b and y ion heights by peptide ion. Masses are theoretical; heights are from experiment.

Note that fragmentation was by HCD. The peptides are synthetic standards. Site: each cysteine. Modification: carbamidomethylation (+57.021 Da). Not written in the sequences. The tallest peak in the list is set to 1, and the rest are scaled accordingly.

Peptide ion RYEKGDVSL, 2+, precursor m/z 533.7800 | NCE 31
132.1019 0.150 "y1+",
219.1339 0.550 "y2+",
318.2024 0.040 "y3+",
320.1717 0.030 "b2+",
375.1825 0.790 "b6++",
424.7167 0.460 "b7++",
449.2143 0.200 "b3+",
468.2327 0.320 "b8++",
577.3093 0.190 "b4+",
618.3457 0.030 "y6+",
634.3307 0.150 "b5+",
749.3577 1.000 "b6+",
848.4261 0.320 "b7+",
935.4581 0.110 "b8+"

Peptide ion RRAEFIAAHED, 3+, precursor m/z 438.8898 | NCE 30
134.0448 0.040 "y1+",
257.1483 0.040 "b4++",
263.0874 0.030 "y2+",
330.6824 0.020 "b5++",
387.2245 0.040 "b6++",
400.1463 0.050 "y3+",
422.7430 0.250 "b7++",
458.2616 1.000 "b8++",
471.1834 0.010 "y4+",
513.2892 0.100 "b4+",
526.7911 0.260 "b9++",
542.2205 0.040 "y5+",
915.5159 0.050 "b8+"

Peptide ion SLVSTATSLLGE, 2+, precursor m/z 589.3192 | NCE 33
148.0604 0.500 "y1+",
201.1234 0.560 "b2+",
205.0819 1.000 "y2+",
300.1918 0.140 "b3+",
318.1660 0.230 "y3+",
559.3086 0.060 "b6+",
660.3563 0.070 "b7+",
747.3883 0.040 "b8+",
860.4724 0.030 "b9+"

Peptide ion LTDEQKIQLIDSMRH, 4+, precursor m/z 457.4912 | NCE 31
156.0768 0.340 "y1+",
215.1390 0.160 "b2+",
265.6288 0.100 "y4++",
323.1423 0.070 "y5++",
379.6843 0.100 "y6++",
414.2325 0.020 "y10+++",
436.2263 0.040 "y7++",
443.2184 0.070 "y3+",
459.2086 0.010 "b4+",
478.7560 0.030 "b8++",
499.9329 0.010 "y12+++",
500.2556 0.020 "y8++",
530.2504 0.310 "y4+",
538.2753 0.070 "y13+++",
556.7977 0.040 "y9++",
571.9578 0.040 "y14+++",
620.8452 0.100 "y10++",
645.2773 1.000 "y5+",
684.8745 0.060 "y11++",
715.3621 0.050 "b6+",
749.3958 0.080 "y12++",
758.3614 0.330 "y6+",
806.9092 0.070 "y13++",
828.4462 0.020 "b7+",
871.4454 0.150 "y7+",
956.5048 0.080 "b8+",
999.5040 0.070 "y8+",
1112.5881 0.050 "y9+"

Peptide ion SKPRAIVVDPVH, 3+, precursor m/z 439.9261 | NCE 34
156.0768 1.000 "y1+",
216.1343 0.060 "b2+",
255.1452 0.050 "y2+",
327.2083 0.020 "b6++",
352.1979 0.210 "y3+",
376.7425 0.030 "b7++",
467.2249 0.040 "y4+",
483.7902 0.020 "b9++",
540.3253 0.010 "b5+",
551.8220 0.120 "y10++",
566.2933 0.030 "y5+",
653.4093 0.030 "b6+",
966.5731 0.030 "b9+"

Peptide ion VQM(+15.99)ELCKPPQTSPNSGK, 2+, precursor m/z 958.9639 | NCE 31
204.1343 0.030 "y2+",
228.1343 0.150 "b2+",
291.1663 0.080 "y3+",
375.1697 0.060 "b3+",
405.2092 0.020 "y4+",
502.2620 0.270 "y5+",
504.2122 0.110 "b4+",
589.2940 0.140 "y6+",
617.2963 0.100 "b5+",
690.3417 0.080 "y7+",
707.3614 0.020 "y13++",
771.8827 0.020 "y14++",
777.3270 0.070 "b6+",
818.4003 0.030 "y8+",
845.4004 0.090 "y15++",
905.4219 0.040 "b7+",
909.4297 0.040 "y16++",
915.4531 0.110 "y9+",
1002.4747 0.020 "b8+",
1012.5058 1.000 "y10+",
1140.6007 0.140 "y11+",
1227.5861 0.020 "b10+",
1300.6315 0.150 "y12+",
1413.7155 0.090 "y13+",
1415.6658 0.030 "b12+",
1542.7581 0.030 "y14+",
1626.7615 0.030 "b14+",
1689.7935 0.020 "y15+"

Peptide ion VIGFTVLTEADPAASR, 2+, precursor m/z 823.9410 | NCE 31
175.1190 0.030 "y1+",
213.1598 0.150 "b2+",
262.1510 0.030 "y2+",
270.1812 0.160 "b3+",
333.1881 0.020 "y3+",
417.2496 0.030 "b4+",
501.2780 1.000 "y5+",
518.2973 0.100 "b5+",
616.3049 0.080 "y6+",
617.3657 0.050 "b6+",
687.3420 0.170 "y7+",
816.3846 0.210 "y8+",
917.4323 0.590 "y9+",
1030.5164 0.580 "y10+",
1129.5848 0.240 "y11+",
1230.6324 0.280 "y12+",
1377.7009 0.020 "y13+",
1434.7223 0.110 "y14+"

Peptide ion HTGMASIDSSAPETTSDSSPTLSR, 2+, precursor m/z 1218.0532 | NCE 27
239.1139 0.500 "b2+",
498.2129 0.250 "b5+",
747.3995 0.750 "y7+",
813.3560 0.750 "b8+",
1058.4572 0.750 "b11+",
1377.6492 1.000 "y13+",
1448.6864 0.250 "y14+",
1622.7504 0.500 "y16+",
1737.7773 0.250 "y17+"

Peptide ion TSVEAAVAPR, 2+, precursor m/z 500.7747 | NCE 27
175.1190 0.030 "y1+",
189.0870 0.280 "b2+",
272.1717 0.110 "y2+",
288.1554 0.080 "b3+",
343.2088 0.300 "y3+",
357.2007 0.010 "y7++",
406.7349 0.090 "y8++",
417.1980 0.090 "b4+",
442.2773 0.370 "y4+",
488.2351 0.040 "b5+",
513.3143 0.580 "y5+",
559.2722 0.040 "b6+",
584.3515 0.850 "y6+",
658.3406 0.020 "b7+",
713.3940 1.000 "y7+",
812.4625 0.380 "y8+",
899.4945 0.050 "y9+"

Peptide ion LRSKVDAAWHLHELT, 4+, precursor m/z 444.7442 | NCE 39
120.0655 0.680 "y1+",
233.1496 0.050 "y2+",
243.1634 0.030 "b4++",
270.1924 0.180 "b2+",
292.6976 0.190 "b5++",
350.2110 0.210 "b6++",
357.2245 0.080 "b3+",
385.7296 0.090 "b7++",
388.8806 0.050 "b10+++",
398.1964 0.020 "y10+++",
421.2481 0.060 "b8++",
472.2616 0.050 "b12+++",
485.3195 0.460 "b4+",
499.2511 0.030 "y4+",
514.2878 0.050 "b9++",
515.2758 0.030 "b13+++",
582.8173 1.000 "b10++",
584.3879 0.130 "b5+",
639.3593 0.380 "b11++",
699.4148 0.300 "b6+",
707.8887 0.050 "b12++",
770.4519 0.080 "b7+",
841.4890 0.190 "b8+",
1027.5684 0.250 "b9+",
1164.6272 0.040 "b10+",
1277.7113 0.030 "b11+"

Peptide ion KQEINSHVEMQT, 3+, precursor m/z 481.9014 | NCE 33
120.0655 0.620 "y1+",
248.1241 0.010 "y2+",
257.1608 0.040 "b2+",
386.2034 0.030 "b3+",
419.2143 0.440 "b7++",
468.7485 0.270 "b8++",
499.2875 0.030 "b4+",
533.2698 1.000 "b9++",
598.7900 0.130 "b10++",
613.3304 0.030 "b5+",
662.8193 0.020 "b11++",
700.3624 0.050 "b6+",
837.4213 0.070 "b7+",
936.4897 0.020 "b8+",
1065.5323 0.020 "b9+"

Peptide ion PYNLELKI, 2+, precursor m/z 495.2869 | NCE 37
132.1019 0.280 "y1+",
260.1969 0.610 "y2+",
261.1234 0.450 "b2+",
373.2809 0.210 "y3+",
375.1663 1.000 "b3+",
488.2504 0.340 "b4+",
617.2930 0.250 "b5+",
729.4505 0.090 "y6+",
892.5139 0.160 "y7+"